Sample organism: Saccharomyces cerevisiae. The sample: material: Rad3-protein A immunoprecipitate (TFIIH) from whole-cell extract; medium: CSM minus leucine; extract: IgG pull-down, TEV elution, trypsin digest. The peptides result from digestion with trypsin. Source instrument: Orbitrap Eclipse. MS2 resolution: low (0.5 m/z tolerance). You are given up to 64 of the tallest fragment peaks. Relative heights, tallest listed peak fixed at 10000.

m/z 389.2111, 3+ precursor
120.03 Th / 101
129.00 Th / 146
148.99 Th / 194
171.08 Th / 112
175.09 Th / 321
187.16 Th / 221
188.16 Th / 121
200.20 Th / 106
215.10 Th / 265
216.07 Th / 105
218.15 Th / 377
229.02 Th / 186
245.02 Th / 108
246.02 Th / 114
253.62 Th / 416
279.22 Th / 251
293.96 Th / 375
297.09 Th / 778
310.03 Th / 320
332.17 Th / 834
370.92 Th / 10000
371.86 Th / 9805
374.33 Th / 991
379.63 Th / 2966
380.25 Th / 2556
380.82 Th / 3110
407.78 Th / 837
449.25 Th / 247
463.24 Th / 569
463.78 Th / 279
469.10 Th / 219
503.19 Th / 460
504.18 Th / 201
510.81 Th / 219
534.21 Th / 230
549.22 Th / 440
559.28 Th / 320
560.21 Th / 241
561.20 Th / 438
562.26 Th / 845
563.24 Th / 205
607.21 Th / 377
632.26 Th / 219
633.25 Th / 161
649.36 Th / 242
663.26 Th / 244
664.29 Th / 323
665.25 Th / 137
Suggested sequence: LRTYEELNK
Probability: 80%
Lower-ranked matches: none of these (confidence 20%)
Neutral mass: 1164.611 Da
Peak assignments:
332.17: b5++
370.92: b3
374.33: y3
503.19: y4
504.18: y4 isotope
534.21: b4
632.26: y5
663.26: b5